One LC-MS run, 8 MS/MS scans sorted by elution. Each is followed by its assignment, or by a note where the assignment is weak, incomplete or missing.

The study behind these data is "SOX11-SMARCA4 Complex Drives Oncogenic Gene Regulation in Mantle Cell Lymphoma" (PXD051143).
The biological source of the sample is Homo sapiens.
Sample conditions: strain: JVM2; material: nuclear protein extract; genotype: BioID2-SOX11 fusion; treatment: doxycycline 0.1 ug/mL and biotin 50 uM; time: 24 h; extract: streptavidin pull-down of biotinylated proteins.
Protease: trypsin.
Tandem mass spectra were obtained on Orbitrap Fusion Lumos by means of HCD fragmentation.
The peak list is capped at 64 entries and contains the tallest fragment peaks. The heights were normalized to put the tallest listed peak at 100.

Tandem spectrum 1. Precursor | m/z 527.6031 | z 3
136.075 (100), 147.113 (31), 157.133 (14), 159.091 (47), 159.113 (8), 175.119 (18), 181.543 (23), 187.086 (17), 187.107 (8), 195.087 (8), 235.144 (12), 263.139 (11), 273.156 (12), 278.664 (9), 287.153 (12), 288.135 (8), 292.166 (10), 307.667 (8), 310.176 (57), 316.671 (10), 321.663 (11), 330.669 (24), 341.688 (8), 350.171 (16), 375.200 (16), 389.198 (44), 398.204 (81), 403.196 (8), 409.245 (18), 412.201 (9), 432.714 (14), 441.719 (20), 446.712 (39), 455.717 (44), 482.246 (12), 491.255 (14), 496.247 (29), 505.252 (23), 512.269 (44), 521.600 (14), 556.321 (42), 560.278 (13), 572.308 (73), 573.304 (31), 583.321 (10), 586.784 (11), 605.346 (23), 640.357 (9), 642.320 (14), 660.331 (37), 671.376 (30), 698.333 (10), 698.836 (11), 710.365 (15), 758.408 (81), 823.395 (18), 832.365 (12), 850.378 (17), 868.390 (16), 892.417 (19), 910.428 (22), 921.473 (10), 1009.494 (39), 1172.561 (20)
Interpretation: SRK[Lactyl]ESYSVYVYK
How sure: leaning
Peak identities: 136.075 imm Y; 147.113 y1; 159.113 internal-SV-CO; 187.107 internal-SV; 235.144 internal-VY-CO; 263.139 internal-VY; 287.153 b4++; 292.166 y2-H2O; 310.176 y2; 321.663 b5-H2O++; 330.669 b5++; 350.171 internal-YSV; 403.196 b6-H2O++; 409.245 y3; 412.201 b6++; 446.712 b7-H2O++; 455.717 b7++; 496.247 b8-H2O++; 505.252 b8++; 521.600 precursor-H2O+++; 572.308 y4; 573.304 b4; 586.784 b9++; 642.320 b5-H2O; 660.331 b5; 671.376 y5; 758.408 y6; 823.395 b6; 892.417 b7-H2O; 910.428 b7; 921.473 y7; 1009.494 b8; 1172.561 b9

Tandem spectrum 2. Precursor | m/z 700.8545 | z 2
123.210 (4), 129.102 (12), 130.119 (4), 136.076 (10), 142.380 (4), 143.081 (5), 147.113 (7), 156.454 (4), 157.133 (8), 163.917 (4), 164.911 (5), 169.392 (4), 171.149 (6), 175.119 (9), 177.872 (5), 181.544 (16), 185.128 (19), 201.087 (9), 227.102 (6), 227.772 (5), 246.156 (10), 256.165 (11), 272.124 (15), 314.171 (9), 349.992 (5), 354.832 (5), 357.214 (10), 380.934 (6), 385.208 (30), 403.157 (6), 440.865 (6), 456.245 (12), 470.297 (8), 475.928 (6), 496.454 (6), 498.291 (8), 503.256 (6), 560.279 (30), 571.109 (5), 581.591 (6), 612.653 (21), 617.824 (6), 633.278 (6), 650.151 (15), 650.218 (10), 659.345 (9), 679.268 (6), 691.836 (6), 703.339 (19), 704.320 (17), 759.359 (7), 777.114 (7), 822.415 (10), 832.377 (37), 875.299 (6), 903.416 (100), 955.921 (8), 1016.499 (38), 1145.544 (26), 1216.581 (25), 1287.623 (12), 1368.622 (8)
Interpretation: IAAEIAQ[Deamidated]AEEQAR
How sure: leaning
Other possibilities: IAAEIAQAEEQ[Deamidated]AR - doubtful
Protein: SWI/SNF-related matrix-associated actin-dependent regulator of chromatin subfamily E member 1 (SMARCE1, Q969G3)
Peak identities (top candidate): 143.081 internal-AA; 157.133 a2; 175.119 y1; 185.128 b2; 201.087 internal-AE; 246.156 y2; 256.165 b3; 272.124 internal-AAE; 314.171 internal-AEI; 357.214 a4; 385.208 b4; 470.297 a5; 498.291 b5; 503.256 y4; 703.339 y6; 832.377 y7; 903.416 y8; 1016.499 y9; 1145.544 y10; 1216.581 y11; 1287.623 y12

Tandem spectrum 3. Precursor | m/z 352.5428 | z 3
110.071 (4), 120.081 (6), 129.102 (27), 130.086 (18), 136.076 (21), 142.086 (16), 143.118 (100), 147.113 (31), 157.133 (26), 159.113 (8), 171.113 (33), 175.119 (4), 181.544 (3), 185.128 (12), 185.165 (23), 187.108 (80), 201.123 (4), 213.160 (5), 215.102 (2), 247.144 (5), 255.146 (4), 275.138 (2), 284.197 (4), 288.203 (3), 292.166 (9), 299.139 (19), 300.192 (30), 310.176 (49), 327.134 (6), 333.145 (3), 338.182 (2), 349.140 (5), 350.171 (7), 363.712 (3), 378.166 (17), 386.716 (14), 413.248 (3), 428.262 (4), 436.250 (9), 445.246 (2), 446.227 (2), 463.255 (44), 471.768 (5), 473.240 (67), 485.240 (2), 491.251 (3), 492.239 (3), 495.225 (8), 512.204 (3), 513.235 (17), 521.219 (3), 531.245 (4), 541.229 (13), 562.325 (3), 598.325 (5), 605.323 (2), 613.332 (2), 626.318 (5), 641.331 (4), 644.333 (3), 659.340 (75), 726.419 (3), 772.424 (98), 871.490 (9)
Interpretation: LAVLK[Carboxymethyl]YYK
How sure: leaning
Peak identities: 129.102 y1-H2O; 130.086 y1-NH3; 136.076 imm Y; 143.118 internal-AV-CO; 147.113 y1; 157.133 a2; 171.113 internal-AV; 185.128 b2; 185.165 internal-VL-CO; 213.160 internal-VL; 284.197 b3; 292.166 y2-H2O; 299.139 internal-YY-CO; 300.192 internal-LK[Carboxymethyl]; 310.176 y2; 327.134 internal-YY; 350.171 internal-K[Carboxymethyl]Y; 386.716 y5++; 436.250 y6++; 463.255 y7-NH3++; 471.768 y7++; 473.240 y3; 513.235 internal-K[Carboxymethyl]YY; 562.325 internal-VLK[Carboxymethyl]Y; 626.318 internal-LK[Carboxymethyl]YY; 641.331 y4-H2O; 659.340 y4; 772.424 y5; 871.490 y6

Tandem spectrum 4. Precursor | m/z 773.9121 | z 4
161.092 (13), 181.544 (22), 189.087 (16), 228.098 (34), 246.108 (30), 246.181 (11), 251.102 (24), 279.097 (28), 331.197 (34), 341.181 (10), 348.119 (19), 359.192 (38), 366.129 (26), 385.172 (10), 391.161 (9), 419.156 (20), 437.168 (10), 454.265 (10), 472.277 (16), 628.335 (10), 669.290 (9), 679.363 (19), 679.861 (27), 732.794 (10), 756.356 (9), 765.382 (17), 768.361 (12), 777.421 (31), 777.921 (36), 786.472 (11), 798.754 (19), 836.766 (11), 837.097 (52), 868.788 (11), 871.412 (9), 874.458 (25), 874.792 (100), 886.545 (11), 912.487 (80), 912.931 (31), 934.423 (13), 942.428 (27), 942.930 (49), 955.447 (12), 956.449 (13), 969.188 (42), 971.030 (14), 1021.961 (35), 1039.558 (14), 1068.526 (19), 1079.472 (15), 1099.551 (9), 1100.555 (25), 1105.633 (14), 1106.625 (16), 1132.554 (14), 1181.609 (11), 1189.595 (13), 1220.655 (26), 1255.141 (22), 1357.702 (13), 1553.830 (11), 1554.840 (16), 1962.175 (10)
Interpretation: STGLILDSGATHTTAIPVHDGYVLQ[Deamidated]QGIVK
How sure: tentative
Other possibilities: STGLILDSGATHTTAIPVHDGYVLQQ[Deamidated]GIVK - tentative
Protein: Actin-like protein 6A (ACTL6A, O96019)
Peak identities (top candidate): 161.092 a2; 189.087 b2; 228.098 b3-H2O; 246.108 b3; 246.181 y2; 331.197 a4; 341.181 b4-H2O; 359.192 b4; 454.265 b5-H2O; 472.277 b5; 679.363 y12++; 679.861 y12++ isotope; 777.421 y14++; 777.921 y14++ isotope; 786.472 y7; 836.766 y24+++; 874.458 y25+++; 1105.633 y10; 1220.655 y11; 1357.702 y12; 1553.830 y14; 1554.840 y14 isotope

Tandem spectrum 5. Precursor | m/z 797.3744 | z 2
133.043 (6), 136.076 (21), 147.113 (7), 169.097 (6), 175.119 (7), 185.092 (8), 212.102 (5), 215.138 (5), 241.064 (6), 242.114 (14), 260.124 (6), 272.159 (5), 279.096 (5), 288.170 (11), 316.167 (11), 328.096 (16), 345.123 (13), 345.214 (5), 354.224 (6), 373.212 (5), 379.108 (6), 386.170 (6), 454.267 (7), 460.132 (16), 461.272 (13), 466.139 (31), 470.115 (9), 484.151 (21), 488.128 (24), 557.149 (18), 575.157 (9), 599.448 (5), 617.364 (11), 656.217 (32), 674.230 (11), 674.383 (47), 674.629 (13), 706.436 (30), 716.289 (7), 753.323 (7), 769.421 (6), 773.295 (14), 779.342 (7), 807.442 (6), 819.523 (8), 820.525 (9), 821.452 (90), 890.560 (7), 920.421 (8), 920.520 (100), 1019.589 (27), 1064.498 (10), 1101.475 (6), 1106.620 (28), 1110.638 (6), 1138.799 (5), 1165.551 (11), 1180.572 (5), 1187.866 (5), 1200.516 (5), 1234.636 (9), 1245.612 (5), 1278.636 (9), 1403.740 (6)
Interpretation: C[Pyro-carbamidomethyl]PSC[Carbamidomethyl]SVVFGGVNSIK
How sure: leaning
Peak identities: 133.043 imm C(cam); 147.113 y1; 185.092 internal-PS; 241.064 b2; 328.096 b3; 345.123 internal-PSC[Carbamidomethyl]; 460.132 a4; 461.272 y4; 470.115 b4-H2O; 488.128 b4; 557.149 b5-H2O; 575.157 b5; 617.364 y6; 656.217 b6-H2O; 674.230 b6; 674.383 y7; 773.295 b7; 821.452 y8; 920.520 y9; 1019.589 y10; 1106.620 y11

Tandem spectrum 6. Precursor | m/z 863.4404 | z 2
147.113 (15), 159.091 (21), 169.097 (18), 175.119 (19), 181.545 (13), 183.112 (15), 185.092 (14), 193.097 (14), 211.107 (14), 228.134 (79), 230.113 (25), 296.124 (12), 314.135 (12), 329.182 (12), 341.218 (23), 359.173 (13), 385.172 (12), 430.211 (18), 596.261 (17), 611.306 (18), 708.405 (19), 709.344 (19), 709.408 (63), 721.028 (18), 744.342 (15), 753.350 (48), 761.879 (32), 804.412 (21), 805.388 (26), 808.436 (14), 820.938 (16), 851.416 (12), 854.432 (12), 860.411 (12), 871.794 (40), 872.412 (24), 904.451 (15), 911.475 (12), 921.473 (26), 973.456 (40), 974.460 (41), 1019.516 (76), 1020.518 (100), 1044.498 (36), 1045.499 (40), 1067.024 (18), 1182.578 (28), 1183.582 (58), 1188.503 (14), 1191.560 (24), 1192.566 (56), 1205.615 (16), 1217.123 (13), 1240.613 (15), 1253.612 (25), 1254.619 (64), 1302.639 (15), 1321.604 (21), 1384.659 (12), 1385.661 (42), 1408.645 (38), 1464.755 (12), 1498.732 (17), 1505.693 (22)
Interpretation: INLMAYPDLNEIYR via the M+1 peak
How sure: fairly confident
Matched intensity: 33%
Protein: Nuclear body protein SP140 (SP140, Q13342)
Peak identities: 175.119 y1; 211.107 b2-NH3; 228.134 b2; 341.218 b3; 904.451 y7-H2O; 1019.516 y8; 1020.518 y8 isotope; 1182.578 y9; 1183.582 y9 isotope; 1253.612 y10; 1254.619 y10 isotope; 1384.659 y11; 1385.661 y11 isotope

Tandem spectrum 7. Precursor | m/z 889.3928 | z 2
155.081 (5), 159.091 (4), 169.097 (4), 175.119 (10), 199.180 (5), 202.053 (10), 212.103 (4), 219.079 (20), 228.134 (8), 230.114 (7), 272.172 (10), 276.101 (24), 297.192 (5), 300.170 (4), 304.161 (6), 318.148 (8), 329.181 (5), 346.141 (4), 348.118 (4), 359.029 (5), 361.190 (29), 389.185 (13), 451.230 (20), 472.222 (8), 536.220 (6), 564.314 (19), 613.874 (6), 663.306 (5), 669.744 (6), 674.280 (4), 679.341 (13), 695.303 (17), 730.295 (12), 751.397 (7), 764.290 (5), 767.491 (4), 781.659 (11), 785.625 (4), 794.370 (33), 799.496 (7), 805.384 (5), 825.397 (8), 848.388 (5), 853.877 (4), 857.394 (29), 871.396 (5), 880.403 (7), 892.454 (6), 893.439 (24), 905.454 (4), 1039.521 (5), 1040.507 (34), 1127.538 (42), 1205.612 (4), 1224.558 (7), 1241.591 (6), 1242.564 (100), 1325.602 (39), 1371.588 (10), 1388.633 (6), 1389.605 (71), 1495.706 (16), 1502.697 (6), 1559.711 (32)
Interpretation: unknown

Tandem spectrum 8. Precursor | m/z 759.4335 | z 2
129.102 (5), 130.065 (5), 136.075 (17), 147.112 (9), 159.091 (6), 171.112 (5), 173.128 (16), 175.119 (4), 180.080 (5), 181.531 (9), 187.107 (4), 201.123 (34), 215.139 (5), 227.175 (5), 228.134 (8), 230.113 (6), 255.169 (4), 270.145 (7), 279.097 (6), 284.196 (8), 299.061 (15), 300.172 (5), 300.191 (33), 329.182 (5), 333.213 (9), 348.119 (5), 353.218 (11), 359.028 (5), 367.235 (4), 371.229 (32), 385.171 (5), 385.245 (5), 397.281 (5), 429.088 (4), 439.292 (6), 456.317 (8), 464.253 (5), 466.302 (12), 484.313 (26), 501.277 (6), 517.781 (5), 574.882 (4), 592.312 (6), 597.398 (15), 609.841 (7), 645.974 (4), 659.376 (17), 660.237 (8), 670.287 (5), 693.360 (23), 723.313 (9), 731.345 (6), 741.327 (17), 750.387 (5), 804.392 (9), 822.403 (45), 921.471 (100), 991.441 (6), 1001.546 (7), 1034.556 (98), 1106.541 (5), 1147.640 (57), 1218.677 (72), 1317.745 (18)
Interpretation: SLVALLVETQMK[Carboxymethyl]K
How sure: leaning
Peak identities: 129.102 y1-H2O; 147.112 y1; 171.112 internal-VA; 173.128 a2; 201.123 b2; 227.175 internal-LL; 230.113 internal-TQ; 284.196 internal-LVA; 300.191 b3; 333.213 y2; 353.218 b4-H2O; 371.229 b4; 397.281 internal-LVAL; 456.317 a5; 464.253 y3; 466.302 b5-H2O; 484.313 b5; 517.781 y8++; 592.312 y4; 597.398 b6; 609.841 y10++; 659.376 y11++; 693.360 y5; 804.392 y6-H2O; 822.403 y6; 921.471 y7; 1034.556 y8; 1147.640 y9; 1218.677 y10; 1317.745 y11